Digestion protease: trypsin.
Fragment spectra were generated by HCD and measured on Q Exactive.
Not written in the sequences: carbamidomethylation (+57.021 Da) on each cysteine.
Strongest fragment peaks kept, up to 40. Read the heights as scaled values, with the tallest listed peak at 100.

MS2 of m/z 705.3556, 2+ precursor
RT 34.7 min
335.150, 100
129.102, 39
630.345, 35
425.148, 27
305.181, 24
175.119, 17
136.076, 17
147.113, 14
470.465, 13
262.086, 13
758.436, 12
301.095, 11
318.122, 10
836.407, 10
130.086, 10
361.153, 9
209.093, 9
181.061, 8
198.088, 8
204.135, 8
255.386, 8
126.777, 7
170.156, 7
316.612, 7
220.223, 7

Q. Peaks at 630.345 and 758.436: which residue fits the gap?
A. Measured gap 128.091 versus residue mass 128.095: a match to lysine (K).

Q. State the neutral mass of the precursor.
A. It is 1408.697 Da, since (m/z − 1.00728) × 2 gives that value.

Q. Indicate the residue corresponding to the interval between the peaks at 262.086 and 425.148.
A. gap=163.062; residue=tyrosine (Y); residue mass=163.063

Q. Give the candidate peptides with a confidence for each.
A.
  M[+15.9949]NYLNKPLDTGK, firm, 99%

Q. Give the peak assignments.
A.
147.113	y1
204.135	y2
305.181	y3
630.345	y6
758.436	y7
262.086	b2
425.148	b3
129.102	y1-H2O
130.086	y1-NH3
198.088	b2-CH4SO
136.076	Imm-Y

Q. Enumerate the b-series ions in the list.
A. b2 and b3.

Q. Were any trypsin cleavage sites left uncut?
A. No, none.

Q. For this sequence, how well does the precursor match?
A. Theoretical m/z 705.3583; mass error -3.8 ppm.